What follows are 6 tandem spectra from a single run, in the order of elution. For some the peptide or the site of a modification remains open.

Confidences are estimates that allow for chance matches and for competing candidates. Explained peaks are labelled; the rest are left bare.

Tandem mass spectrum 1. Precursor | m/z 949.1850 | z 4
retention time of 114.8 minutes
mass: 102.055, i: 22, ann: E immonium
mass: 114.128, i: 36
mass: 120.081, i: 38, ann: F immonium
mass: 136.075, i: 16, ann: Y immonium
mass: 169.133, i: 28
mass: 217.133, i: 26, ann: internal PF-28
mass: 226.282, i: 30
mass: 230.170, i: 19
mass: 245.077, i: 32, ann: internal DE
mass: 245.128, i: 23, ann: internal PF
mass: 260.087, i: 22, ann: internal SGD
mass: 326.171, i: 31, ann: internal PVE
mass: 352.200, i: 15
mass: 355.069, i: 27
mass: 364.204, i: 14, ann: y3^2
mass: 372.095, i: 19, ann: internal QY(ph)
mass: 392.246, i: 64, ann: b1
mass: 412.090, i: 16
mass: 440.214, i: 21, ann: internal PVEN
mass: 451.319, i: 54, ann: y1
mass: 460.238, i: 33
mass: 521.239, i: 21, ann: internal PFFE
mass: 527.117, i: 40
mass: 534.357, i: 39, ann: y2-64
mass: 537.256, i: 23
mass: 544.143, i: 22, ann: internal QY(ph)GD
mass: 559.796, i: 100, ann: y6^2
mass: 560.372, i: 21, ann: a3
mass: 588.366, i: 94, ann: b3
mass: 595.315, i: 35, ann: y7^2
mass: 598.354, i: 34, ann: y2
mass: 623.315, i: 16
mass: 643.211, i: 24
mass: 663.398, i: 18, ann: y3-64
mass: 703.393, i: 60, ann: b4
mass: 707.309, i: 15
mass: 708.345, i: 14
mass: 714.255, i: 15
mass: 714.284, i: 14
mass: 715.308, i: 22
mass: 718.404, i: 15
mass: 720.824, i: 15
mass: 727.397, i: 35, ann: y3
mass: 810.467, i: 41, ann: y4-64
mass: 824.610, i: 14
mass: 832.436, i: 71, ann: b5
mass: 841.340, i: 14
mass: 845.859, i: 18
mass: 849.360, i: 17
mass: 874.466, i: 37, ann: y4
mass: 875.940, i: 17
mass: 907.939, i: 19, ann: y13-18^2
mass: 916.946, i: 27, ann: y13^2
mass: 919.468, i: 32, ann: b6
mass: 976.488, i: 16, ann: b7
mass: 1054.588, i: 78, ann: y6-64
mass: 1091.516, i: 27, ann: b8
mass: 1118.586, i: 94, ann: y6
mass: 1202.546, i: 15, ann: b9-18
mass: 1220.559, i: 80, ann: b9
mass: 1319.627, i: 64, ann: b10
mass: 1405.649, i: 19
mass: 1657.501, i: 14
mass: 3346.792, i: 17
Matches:
#1 (tmtpro)-SPVDESGDEVQY(ph)GDVPVENGM(ox)APFFEM(ox)K(tmtpro) | 99%
Intensity explained: 73%
Cleavages seen: 16 of 27
Order not shown by the fragments: P2-V3, Q11-V15, P16-M21, P23-F24

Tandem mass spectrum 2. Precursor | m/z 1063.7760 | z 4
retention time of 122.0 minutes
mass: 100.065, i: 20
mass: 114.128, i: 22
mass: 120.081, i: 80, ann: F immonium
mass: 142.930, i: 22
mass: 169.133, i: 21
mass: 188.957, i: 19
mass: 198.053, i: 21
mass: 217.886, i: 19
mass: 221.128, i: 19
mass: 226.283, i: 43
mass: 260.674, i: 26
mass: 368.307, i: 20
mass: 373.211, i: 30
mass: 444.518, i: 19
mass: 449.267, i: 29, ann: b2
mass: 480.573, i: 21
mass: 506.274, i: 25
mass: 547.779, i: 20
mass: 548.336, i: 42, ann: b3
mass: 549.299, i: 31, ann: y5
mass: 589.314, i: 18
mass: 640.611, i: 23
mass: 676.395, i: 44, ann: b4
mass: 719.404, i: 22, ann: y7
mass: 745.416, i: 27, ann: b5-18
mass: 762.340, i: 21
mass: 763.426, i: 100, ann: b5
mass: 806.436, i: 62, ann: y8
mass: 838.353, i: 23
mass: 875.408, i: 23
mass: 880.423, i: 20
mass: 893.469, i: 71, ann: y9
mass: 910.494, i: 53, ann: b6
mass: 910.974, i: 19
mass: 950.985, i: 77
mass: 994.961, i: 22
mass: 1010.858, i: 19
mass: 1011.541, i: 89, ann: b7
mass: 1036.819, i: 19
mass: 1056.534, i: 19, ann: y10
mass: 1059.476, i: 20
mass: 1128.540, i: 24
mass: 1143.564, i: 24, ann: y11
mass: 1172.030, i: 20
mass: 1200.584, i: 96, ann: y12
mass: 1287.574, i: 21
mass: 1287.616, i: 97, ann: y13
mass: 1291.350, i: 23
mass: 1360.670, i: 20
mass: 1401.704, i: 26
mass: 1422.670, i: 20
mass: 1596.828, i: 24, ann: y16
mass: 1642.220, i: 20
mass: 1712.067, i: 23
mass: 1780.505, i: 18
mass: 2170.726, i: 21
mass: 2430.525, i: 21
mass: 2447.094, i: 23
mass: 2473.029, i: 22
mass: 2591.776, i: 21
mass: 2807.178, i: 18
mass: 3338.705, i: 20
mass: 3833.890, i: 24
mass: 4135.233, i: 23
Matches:
#1 (tmtpro)-GSVQSFTPS(ph)PVEYHSPGLISNSPVLSGSYSSGISSLSR | 65%
#2 (tmtpro)-GSVQSFTPSPVEY(ph)HSPGLISNSPVLSGSYSSGISSLSR | 10%
#3 (tmtpro)-GSVQSFTPSPVEYHSPGLISNS(ph)PVLSGSYSSGISSLSR | 5%
#4 (tmtpro)-GSVQSFTPSPVEYHS(ph)PGLISNSPVLSGSYSSGISSLSR | 5%
Too few site-determining ions to place the modification firmly.

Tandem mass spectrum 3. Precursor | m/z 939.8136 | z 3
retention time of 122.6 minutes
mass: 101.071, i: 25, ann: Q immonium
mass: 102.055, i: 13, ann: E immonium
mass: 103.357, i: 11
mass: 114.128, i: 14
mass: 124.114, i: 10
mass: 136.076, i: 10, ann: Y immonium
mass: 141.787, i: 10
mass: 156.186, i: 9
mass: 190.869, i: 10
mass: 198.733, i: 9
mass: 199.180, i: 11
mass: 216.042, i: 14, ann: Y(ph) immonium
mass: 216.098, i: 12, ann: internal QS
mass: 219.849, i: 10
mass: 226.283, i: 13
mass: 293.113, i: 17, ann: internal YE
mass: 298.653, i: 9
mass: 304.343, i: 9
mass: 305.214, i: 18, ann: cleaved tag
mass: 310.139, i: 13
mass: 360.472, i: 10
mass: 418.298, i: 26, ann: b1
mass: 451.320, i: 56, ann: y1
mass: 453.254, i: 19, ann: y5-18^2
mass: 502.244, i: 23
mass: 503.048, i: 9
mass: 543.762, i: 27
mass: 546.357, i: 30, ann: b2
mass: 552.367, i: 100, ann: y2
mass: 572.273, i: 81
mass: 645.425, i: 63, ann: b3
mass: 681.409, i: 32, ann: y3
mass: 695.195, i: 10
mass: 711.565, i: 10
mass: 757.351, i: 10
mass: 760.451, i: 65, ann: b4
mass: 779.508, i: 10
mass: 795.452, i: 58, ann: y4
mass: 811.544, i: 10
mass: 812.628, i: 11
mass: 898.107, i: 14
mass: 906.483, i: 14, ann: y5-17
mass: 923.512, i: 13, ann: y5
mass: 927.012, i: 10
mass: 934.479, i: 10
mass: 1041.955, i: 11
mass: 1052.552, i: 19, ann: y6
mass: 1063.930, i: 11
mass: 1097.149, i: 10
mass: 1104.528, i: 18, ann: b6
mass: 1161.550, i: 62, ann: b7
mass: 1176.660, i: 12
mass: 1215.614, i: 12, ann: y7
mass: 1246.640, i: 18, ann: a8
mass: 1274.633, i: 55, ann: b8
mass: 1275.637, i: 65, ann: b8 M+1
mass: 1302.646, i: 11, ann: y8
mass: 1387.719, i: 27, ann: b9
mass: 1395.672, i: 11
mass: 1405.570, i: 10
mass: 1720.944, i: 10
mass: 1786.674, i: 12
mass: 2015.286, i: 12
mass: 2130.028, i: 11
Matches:
#1 (tmtpro)-LQVDY(ph)TGLIQSYEQNETK(tmtpro) | 99%
Intensity explained: 64%
Cleavages seen: 16 of 17
Order not shown by the fragments: Y5-T6

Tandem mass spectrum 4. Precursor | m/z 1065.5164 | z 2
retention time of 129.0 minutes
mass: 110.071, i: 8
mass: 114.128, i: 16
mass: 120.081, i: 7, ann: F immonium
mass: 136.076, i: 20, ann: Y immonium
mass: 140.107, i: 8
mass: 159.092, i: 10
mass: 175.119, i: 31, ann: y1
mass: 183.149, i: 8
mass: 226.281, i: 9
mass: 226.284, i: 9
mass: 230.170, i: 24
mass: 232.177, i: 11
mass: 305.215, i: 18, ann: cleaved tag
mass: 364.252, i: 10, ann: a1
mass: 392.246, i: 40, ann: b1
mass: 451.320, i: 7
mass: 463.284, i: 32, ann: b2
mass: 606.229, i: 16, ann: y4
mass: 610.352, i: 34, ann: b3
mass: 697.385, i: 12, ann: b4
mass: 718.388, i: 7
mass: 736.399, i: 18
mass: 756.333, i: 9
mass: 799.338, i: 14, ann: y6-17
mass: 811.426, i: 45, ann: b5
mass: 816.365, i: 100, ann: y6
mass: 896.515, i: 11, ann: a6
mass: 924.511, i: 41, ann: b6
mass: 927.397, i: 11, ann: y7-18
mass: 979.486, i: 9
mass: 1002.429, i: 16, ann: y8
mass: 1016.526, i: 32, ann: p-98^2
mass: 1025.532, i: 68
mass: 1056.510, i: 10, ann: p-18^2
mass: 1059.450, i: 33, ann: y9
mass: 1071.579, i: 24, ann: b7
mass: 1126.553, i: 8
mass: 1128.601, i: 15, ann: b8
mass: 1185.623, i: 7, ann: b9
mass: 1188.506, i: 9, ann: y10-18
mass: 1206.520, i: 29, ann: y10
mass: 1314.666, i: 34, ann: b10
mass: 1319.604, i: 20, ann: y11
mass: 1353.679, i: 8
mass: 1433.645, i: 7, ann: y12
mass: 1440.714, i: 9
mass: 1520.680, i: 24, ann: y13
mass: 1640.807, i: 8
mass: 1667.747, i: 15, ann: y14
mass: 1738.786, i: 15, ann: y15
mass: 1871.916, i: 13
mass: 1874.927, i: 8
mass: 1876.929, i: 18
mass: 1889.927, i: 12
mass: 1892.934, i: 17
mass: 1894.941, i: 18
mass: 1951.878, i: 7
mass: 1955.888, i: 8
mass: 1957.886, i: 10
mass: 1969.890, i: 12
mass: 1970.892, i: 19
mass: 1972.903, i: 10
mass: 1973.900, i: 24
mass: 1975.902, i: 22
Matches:
#1 (tmtpro)-SAFSNLFGGEPLSY(ph)TR | 99%
Intensity explained: 62%
Cleavages seen: 12 of 15
Order not shown by the fragments: P11-L12, S13-T15

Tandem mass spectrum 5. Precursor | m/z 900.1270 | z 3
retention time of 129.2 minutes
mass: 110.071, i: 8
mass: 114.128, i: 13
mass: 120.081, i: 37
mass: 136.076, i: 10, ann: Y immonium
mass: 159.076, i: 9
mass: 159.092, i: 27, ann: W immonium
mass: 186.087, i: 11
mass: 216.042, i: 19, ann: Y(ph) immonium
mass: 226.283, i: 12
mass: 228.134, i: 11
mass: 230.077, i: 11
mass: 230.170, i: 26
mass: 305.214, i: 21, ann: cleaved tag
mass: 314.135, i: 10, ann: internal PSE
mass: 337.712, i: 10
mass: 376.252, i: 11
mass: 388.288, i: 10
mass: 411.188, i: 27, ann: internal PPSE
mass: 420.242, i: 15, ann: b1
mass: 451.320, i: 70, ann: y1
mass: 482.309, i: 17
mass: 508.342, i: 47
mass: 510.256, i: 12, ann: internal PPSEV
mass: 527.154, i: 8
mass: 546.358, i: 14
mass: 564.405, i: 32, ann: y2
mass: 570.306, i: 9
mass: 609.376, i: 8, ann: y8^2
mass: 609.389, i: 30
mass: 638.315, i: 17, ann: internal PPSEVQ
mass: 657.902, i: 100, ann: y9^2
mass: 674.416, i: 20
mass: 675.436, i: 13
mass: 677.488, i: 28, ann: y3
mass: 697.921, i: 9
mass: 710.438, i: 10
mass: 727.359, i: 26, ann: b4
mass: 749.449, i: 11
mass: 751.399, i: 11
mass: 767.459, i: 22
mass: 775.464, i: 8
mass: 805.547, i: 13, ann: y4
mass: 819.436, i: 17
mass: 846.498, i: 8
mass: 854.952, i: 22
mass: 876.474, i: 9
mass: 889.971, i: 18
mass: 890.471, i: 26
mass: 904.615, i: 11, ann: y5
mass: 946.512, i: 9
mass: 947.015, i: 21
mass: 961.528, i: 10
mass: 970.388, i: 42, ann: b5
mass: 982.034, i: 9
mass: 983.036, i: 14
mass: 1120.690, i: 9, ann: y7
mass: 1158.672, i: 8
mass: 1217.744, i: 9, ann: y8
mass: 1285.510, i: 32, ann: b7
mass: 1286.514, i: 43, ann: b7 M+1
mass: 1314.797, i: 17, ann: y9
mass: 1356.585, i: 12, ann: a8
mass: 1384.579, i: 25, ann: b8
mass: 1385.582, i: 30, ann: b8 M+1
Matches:
#1 (tmtpro)-DSGYY(ph)WEVPPSEVQLLK(tmtpro) | 95%
Intensity explained: 54%
Cleavages seen: 12 of 16
Order not shown by the fragments: S2-Y4, W6-E7, S11-E12

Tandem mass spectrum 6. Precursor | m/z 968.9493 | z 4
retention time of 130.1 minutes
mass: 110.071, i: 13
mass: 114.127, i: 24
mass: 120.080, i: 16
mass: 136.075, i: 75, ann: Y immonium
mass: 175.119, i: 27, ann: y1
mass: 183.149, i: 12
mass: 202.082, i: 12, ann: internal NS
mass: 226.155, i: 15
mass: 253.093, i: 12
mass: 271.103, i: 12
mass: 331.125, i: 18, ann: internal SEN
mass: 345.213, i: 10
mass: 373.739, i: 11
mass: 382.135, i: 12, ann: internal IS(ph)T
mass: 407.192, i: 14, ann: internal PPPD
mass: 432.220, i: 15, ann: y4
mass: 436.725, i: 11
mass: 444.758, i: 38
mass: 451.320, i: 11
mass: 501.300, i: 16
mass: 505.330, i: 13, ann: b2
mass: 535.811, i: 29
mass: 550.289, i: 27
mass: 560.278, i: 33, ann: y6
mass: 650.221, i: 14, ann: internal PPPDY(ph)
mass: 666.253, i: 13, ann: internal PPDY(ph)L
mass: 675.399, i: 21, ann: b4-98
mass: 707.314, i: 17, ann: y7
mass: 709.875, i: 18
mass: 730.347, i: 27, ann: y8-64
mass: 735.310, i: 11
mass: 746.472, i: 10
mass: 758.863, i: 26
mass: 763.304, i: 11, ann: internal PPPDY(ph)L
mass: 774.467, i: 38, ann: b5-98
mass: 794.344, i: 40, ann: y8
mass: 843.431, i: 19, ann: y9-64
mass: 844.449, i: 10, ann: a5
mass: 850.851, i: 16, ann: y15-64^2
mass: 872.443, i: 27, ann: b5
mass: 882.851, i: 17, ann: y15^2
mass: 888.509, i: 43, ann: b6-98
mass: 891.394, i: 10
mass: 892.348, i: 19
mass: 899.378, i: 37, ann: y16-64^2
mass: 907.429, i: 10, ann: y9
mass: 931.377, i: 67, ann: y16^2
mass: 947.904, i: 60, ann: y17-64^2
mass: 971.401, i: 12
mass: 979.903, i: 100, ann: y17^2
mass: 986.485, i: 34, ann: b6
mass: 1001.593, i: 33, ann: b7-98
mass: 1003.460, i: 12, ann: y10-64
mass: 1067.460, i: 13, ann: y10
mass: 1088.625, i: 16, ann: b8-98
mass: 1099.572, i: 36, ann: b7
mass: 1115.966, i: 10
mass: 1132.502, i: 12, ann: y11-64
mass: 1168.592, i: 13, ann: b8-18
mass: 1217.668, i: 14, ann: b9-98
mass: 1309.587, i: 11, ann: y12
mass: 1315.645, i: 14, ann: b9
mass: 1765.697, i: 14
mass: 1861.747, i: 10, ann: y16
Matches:
#1 (tmtpro)-SIS(ph)TVNLSENSSVVIPPPDY(ph)LEC(cam)LSM(ox)GAAADR | 75%
#2 (tmtpro)-SIST(ph)VNLSENSSVVIPPPDY(ph)LEC(cam)LSM(ox)GAAADR | 25%
Too few site-determining ions to place the modification firmly.

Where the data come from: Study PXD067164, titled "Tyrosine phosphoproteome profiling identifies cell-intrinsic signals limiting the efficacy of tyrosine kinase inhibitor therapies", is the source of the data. The sample under study is from Homo sapiens. Tyrosine phosphoproteome profiling of tyrosine kinase-driven non-small cell lung cancer cell lines that are tolerant or sensitive to genotype-matched kinase inhibitors (MET, ALK, EGFR), comparing basal and inhibitor-treated phosphotyrosine signaling. Each run is one TMTpro multiplex combining several cell lines and treatment conditions for one driver kinase. Sample details: material: cultured cancer cells; medium: RPMI-1640 with 10% FBS; extract: phosphotyrosine peptide immunoprecipitation then Fe-NTA enrichment. Protein digestion was performed with trypsin. Precursors were fragmented using HCD; instrument: Orbitrap Exploris 480.